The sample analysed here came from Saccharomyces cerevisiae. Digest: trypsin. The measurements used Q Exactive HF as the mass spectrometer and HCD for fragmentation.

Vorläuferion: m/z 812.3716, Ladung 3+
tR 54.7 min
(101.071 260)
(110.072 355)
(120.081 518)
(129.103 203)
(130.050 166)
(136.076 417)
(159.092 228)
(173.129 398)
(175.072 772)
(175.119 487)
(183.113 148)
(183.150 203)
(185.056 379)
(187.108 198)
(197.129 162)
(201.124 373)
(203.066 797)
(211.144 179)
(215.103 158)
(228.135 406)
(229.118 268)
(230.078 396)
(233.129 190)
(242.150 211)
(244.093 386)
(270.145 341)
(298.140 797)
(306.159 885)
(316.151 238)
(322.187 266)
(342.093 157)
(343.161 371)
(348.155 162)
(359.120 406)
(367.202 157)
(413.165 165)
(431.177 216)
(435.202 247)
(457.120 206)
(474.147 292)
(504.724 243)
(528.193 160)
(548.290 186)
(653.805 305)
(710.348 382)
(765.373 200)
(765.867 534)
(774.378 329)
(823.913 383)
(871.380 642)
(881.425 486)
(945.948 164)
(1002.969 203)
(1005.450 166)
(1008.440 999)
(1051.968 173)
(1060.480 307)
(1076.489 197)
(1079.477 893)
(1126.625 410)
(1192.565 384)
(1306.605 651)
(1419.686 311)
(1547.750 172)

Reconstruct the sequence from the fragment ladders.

The precursor ion (m/z 812.3716, charge 3+) has a neutral mass of 2434.093 Da.

y series from the C-terminal end, starting value H2O + H+ (19.018):
y1 175.119: +156.101 = R
y2 306.159: +131.040 = M
y3 435.202: +129.043 = E
y4 548.290: +113.088 = L/I
y6 871.380: +323.090 = a gap consistent with C(+57.02) + Y
y7 1008.440: +137.060 = H
y8 1079.477: +71.037 = A
y9 1192.565: +113.088 = L/I
y10 1306.605: +114.040 = N
y11 1419.686: +113.081 = L/I
y12 1547.750: +128.064 = Q
From the final y ion to the full peptide (MH+): 887.35 = a gap that this step does not resolve

Series: b; read from: N-terminus; start: a proton (1.007):
b2 203.066: +202.059 = a gap consistent with A + M, or D + S
b3 316.151: +113.085 = L/I
b4 431.177: +115.026 = D

Between the cleavages of b 431.177 and y 1547.750, by the precursor mass: 457.18 = a gap that this step does not resolve

So far the sequence reads [gap 202.059]LD[gap 457.18]QLNLAH[gap 323.090]LEMR, with masses in place of the unread parts. Leu and Ile weigh the same, so both are written L.

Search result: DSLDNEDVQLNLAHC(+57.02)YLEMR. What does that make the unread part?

202.059 Da is DS, whose residues add up to 202.059.
457.18 Da is NEDV, whose residues add up to 457.181.
323.090 Da is C(+57.02)Y, whose residues add up to 323.094.
The peptide's calculated mass is 2434.089 Da.

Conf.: 99%
Annotation: 175.12 = y_1 | 306.16 = y_2 | 435.20 = y_3 | 548.29 = y_4 | 871.38 = y_6 | 1008.44 = y_7 | 504.72 = y_7 2+ | 1079.48 = y_8 | 1192.57 = y_9 | 1306.61 = y_10 | 653.81 = y_10 2+ | 1419.69 = y_11 | 710.35 = y_11 2+ | 1547.75 = y_12 | 774.38 = y_12 2+ | 823.91 = y_13 2+ | 881.43 = y_14 2+ | 945.95 = y_15 2+ | 1002.97 = y_16 2+ | 1060.48 = y_17 2+ | 203.07 = b_2 | 316.15 = b_3 | 431.18 = b_4 | 765.37 = y_12-H2O 2+ | 765.87 = y_12-NH3 2+ | 1051.97 = y_17-NH3 2+ | 185.06 = b_2-H2O | 298.14 = b_3-H2O | 413.17 = b_4-H2O | 528.19 = b_5-NH3 | 175.07 = a_2 | 173.13 = int. SL-CO | 183.11 = int. SL-H2O | 187.11 = int. DV-CO | 201.12 = int. SL | 215.10 = int. DV | 228.14 = int. VQ | 229.12 = int. LD | 230.08 = int. DN | 242.15 = int. QL | 244.09 = int. NE | 322.19 = int. LAH | 343.16 = int. LDN | 359.12 = int. DNE | 474.15 = int. DNED | 101.07 = immonium Q | 110.07 = immonium H | 136.08 = immonium Y